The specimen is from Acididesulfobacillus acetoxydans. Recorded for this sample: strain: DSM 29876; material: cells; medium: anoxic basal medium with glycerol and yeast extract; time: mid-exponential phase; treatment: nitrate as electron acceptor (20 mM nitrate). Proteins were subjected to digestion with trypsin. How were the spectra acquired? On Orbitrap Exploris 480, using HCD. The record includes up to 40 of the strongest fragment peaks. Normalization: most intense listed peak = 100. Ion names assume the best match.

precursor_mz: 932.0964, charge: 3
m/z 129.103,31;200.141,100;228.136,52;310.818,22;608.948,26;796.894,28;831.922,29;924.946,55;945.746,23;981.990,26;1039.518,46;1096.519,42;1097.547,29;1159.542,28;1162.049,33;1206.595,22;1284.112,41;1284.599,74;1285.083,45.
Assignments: 200.141 a2, 228.136 b2, 831.922 y15^2, 924.946 y17^2, 1096.519 y20^2, 1159.542 y10, 1162.049 y21^2
Possible peptides: {"NLDEMDDLGEATAFLNHEVAASEFR": 0.90}
Elemental formula: C119H180N32O44S; Calculated monoisotopic mass: 2793.2552 Da; Precursor error: +4.4 ppm; Intensity explained: 45%; Bond coverage: 6 of 24; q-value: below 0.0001; Species: Acididesulfobacillus acetoxydans